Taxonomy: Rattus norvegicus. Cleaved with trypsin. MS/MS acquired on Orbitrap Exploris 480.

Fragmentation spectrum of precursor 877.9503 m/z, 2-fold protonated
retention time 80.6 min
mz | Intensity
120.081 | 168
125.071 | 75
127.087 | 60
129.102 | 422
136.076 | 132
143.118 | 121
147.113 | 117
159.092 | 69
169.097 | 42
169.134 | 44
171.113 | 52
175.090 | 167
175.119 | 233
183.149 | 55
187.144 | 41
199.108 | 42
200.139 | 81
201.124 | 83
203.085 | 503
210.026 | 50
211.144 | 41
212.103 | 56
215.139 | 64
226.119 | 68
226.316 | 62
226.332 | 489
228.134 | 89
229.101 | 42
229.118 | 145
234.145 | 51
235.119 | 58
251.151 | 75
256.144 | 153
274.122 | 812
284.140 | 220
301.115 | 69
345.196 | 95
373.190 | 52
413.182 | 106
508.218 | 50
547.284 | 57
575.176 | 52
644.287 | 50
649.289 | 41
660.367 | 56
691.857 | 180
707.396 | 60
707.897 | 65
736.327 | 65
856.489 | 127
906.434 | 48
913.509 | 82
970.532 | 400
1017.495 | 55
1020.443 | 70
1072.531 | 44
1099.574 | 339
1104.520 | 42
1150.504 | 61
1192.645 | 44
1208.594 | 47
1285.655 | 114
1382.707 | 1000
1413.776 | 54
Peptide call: AMAVPWEGGPVLSAVDR - 99%
Formula: C78H123N21O23S | Theoretical neutral mass: 1753.8821 Da | Intensity explained: 60% | Bond coverage: 11 of 16 | Measured neutral mass: 1753.886 Da | Order not shown by the fragments: A1-M2, P10-V11, S13-D16
Annotated peaks: 175.119 y1 | 547.284 y5 | 660.367 y6 | 856.489 y8 | 913.509 y9 | 970.532 y10 | 1099.574 y11 | 1285.655 y12 | 1382.707 y13 | 691.857 y13^2 | 203.085 b2 | 274.122 b3 | 373.190 b4 | 175.090 a2 | 345.196 a4 | 143.118 AV-CO internal | 171.113 AV internal | 201.124 LS internal | 212.103 GGP internal | 256.144 PW-CO internal | 284.140 PW internal | 413.182 PWE internal | 159.092 imm. W